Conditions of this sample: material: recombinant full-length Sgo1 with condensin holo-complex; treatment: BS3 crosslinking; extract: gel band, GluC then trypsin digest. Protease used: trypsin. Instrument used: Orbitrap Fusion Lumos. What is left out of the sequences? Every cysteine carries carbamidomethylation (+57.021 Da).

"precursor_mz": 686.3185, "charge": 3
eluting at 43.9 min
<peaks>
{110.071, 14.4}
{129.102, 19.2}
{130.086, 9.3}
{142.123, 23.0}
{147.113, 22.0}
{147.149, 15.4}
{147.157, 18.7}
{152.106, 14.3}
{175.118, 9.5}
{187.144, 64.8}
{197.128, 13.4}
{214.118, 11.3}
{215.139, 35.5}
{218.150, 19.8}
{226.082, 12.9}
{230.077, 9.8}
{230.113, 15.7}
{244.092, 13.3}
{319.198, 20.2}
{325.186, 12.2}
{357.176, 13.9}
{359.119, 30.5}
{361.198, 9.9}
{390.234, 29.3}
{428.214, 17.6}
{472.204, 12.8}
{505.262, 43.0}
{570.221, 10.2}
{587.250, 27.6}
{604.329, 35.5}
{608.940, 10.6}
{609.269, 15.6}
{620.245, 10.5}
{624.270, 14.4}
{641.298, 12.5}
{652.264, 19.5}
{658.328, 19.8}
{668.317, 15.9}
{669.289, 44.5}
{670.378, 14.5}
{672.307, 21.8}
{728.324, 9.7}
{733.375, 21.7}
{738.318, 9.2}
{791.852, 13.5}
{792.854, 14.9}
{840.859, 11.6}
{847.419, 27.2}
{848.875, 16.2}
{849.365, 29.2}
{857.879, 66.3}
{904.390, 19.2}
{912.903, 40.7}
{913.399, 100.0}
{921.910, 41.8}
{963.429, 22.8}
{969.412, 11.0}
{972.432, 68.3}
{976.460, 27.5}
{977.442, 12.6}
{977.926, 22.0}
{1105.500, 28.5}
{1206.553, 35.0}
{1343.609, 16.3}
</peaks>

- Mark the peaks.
  y1 147.113
y2 218.150
y3 319.198
y4 390.234
y5 505.262
y6 604.329
y7 733.375
y8 847.419
y9 976.460
y10 1105.500
y11 1206.553
y12 1343.609
y12^2 672.307
y15^2 857.879
y16^2 921.910
y17^2 972.432
b2 215.139
y1-18 129.102
y1-17 130.086
y14-18^2 791.852
y15-18^2 848.875
y15-17^2 849.365
y16-18^2 912.903
y16-17^2 913.399
y17-18^2 963.429
b2-18 197.128
b3-18 325.186
a2 187.144
internal-EN-18 226.082
internal-TQ 230.113
internal-EN 244.092
internal-ENEV 472.204
immonium H 110.071

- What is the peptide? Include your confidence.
  LTQNQEHTEENEVDATAK
Probability: 99%
Not ruled out: none

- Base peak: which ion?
  It is y16-17^2 at m/z 913.399: the last 16 residues (QNQEHTEENEVDATAK), charge 2+ after loss of ammonia.

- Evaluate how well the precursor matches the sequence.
  Using the theoretical m/z of 686.3188, one obtains an error of -0.4 ppm.

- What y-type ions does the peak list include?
  y1, y2, y3, y4, y5, y6, y7, y8, y9, y10, y11, y12, y15, y16 and y17.

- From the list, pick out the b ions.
  b2.